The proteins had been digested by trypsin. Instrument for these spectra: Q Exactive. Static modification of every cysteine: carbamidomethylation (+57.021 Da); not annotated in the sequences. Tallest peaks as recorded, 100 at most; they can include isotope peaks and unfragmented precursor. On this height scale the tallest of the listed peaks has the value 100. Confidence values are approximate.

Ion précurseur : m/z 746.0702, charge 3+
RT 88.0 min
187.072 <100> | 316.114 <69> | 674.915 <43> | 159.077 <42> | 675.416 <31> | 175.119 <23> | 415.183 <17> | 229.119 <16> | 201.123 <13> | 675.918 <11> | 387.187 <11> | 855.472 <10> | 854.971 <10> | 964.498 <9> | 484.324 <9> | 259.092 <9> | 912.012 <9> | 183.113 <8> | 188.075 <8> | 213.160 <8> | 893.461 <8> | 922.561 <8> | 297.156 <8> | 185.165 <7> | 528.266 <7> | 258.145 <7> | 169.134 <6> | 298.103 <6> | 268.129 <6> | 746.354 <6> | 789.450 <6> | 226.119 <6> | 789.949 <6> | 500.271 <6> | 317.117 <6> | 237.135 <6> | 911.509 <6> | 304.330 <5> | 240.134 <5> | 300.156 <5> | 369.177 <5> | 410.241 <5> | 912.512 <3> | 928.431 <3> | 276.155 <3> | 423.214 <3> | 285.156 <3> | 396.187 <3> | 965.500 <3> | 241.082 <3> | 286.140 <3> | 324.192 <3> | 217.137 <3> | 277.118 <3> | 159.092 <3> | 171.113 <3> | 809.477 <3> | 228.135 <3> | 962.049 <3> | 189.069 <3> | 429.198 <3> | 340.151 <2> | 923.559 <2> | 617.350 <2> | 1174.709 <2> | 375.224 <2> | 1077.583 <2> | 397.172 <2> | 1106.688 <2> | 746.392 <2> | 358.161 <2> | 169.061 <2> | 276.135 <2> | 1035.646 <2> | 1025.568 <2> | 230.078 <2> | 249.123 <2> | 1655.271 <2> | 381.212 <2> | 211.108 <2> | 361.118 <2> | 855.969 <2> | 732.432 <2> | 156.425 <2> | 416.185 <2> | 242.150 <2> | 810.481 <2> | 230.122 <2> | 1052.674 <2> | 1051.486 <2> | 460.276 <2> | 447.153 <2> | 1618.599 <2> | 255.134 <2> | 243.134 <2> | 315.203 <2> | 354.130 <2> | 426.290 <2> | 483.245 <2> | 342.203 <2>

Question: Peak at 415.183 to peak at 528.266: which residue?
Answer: The residue matching the gap of 113.083 is leucine or isoleucine (L/I), residue mass 113.084.

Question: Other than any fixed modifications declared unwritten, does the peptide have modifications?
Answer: No.

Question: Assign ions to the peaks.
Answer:
175.119: y1
484.324: y4
1052.674: y8
674.915: y11²⁺
732.432: y12²⁺
789.450: y13²⁺
854.971: y14²⁺
911.509: y15²⁺
1025.568: y17²⁺
187.072: b2
316.114: b3
415.183: b4
528.266: b5
809.477: y6-NH3
922.561: y7-NH3
1035.646: y8-NH3
1106.688: y9-NH3
169.061: b2-H2O
298.103: b3-H2O
397.172: b4-H2O
159.077: a2
387.187: a4
500.271: a5
185.165: VL-CO internal
201.123: EV-CO internal
211.108: EV-H2O internal
213.160: VL internal
226.119: PQ internal
229.119: EV internal
230.078: ND internal
241.082: EE-H2O internal
259.092: EE internal
297.156: PQA internal
324.192: EVL-H2O internal
340.151: EEV-H2O internal
342.203: EVL internal
358.161: EEV internal
361.118: MND internal
410.241: PQAI internal
159.092: immonium W
188.075: b2 isotope
230.122: EV internal isotope
317.117: b3 isotope
416.185: b4 isotope
675.416: y11²⁺ isotope
675.918: y11²⁺ 2nd isotope
789.949: y13²⁺ isotope
810.481: y6-NH3 isotope
855.472: y14²⁺ isotope
855.969: y14²⁺ 2nd isotope
912.012: y15²⁺ isotope
912.512: y15²⁺ 2nd isotope
923.559: y7-NH3 isotope

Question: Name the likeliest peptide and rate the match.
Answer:
  GEEVLMNDPQAIIWRPVLR, probability 99%

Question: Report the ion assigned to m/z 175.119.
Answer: It is y1 at m/z 175.119: the last residue (R), charge 1+.

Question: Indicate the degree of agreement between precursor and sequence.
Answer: The deviation from the calculated m/z of 746.0684 is +2.4 ppm.